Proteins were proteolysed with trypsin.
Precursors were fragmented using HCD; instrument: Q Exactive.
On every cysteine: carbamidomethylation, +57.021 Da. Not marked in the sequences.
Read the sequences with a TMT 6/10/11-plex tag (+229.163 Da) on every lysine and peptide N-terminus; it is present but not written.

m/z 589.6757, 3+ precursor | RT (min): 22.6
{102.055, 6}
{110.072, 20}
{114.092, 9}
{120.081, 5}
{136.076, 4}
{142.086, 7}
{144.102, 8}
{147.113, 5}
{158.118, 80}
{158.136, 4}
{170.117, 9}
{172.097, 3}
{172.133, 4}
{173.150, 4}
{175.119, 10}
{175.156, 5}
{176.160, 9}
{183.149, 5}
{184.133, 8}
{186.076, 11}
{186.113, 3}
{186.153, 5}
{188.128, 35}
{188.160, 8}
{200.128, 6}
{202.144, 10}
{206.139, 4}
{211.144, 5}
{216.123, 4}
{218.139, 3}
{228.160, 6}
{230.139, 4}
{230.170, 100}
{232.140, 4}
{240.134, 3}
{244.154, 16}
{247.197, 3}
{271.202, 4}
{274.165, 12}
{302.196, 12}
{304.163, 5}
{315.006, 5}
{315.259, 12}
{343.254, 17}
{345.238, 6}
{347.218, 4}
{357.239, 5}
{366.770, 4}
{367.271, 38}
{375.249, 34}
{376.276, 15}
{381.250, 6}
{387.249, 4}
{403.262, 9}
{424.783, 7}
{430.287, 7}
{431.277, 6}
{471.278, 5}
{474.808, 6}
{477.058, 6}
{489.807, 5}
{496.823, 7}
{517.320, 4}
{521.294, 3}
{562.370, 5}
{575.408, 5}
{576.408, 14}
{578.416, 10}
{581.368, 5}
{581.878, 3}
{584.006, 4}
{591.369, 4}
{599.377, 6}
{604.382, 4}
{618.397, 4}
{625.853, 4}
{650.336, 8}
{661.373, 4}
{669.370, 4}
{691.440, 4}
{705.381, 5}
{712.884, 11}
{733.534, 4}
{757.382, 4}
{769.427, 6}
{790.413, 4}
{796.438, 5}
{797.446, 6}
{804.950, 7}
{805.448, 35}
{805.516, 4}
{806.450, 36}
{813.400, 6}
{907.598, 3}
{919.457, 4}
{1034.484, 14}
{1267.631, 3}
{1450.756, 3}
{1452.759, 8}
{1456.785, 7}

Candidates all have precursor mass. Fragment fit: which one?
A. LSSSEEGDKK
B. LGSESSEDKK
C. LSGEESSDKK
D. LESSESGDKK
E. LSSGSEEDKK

E, LSSGSEEDKK.

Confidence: 99%
Fragment matches: 230.170 (intact tag), 367.271 (y2^2), 343.254 (b1), 376.276 (y1), 1034.484 (b8), 315.259 (a1), 712.884 (y9^2), 424.783 (y3^2), 430.287 (b2), 102.055 (immonium E), 733.534 (y2), 584.006 (prec-17^3), 669.370 (y8^2), 661.373 (b5), 517.320 (b3), 625.853 (y7^2), 919.457 (b7), 790.413 (b6)